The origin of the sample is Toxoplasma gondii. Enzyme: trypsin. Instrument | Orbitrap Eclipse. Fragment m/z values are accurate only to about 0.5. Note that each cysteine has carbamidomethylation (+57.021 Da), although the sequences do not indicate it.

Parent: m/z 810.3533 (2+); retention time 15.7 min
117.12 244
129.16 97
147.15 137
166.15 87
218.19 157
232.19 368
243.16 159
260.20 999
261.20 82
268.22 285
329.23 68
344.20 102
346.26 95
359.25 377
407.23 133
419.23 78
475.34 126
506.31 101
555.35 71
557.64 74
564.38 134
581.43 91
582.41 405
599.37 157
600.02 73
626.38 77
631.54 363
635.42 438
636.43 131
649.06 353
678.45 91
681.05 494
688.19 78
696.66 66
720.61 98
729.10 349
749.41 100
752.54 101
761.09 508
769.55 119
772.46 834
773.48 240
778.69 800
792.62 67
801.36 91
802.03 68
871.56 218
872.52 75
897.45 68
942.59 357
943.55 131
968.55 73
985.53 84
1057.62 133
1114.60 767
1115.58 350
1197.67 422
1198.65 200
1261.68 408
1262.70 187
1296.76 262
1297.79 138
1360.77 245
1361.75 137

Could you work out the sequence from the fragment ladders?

Taking the precursor at m/z 810.3533 with its charge of 2+, we get a neutral mass of 1618.692 Da.

y series, read from the C-terminus, starting from water plus a proton (19.018):
y1 147.15: +128.13 = K/Q
y2 218.19: +71.04 = A
y3 346.26: +128.07 = K/Q
y4 475.34: +129.08 = E
y5 635.42: +160.08 = C(+57.02)
y6 772.46: +137.04 = H
y7 871.56: +99.10 = V
y8 942.59: +71.03 = A
y9 1057.62: +115.03 = D
y10 1114.60: +56.98 = G
y11 1261.68: +147.08 = perhaps F, or M(+15.99)
y12 1360.77: +99.09 = V
Last y -> MH+ (whole peptide): 258.93 = a gap (could be C(+57.02) + V, or K/Q + M, in either order)

b ions read from the N-terminal end; the starting point is a proton (1.007):
b2 260.20: +259.19 = a gap (could be C(+57.02) + V, or K/Q + M, in either order)
b3 359.25: +99.05 = V
b4 506.31: +147.06 = perhaps F, or M(+15.99)
b6 678.45: +172.14 = a gap (could be A + T, or D + G, in either order)
b7 749.41: +70.96 = A
b9 985.53: +236.12 = a gap (could be H + V, in either order)

Partial sequence: [259.19]V[147.06]GDAVHCE(K/Q)A(K/Q).

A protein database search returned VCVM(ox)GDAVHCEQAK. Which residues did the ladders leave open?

- VC(cam): calculated 259.099, observed 259.19
- M(ox): calculated 147.035, observed 147.06
The whole peptide comes to 1618.690 Da, against 1618.692 measured.

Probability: 0.99
Explained peaks: 260.20 is b2, 772.46 is y6, 1114.60 is y10, 761.09 is y13 2+, 681.05 is y12 2+, 635.42 is y5, 1261.68 is y11, 359.25 is b3, 232.19 is a2, 631.54 is y11 2+, 942.59 is y8, 1115.58 is y10 isotope, 1360.77 is y12, 773.48 is y6 isotope, 871.56 is y7, 1262.70 is y11 isotope, 243.16 is b2-NH3, 218.19 is y2, 147.15 is y1, 1361.75 is y12 isotope, 1057.62 is y9, 636.43 is y5 isotope, 943.55 is y8 isotope, 475.34 is y4, 506.31 is b4, 749.41 is b7, 129.16 is y1-H2O, 346.26 is y3, 678.45 is b6, 801.36 is prec-H2O 2+, 985.53 is b9, 872.52 is y7 isotope, 968.55 is b9-NH3, 329.23 is y3-NH3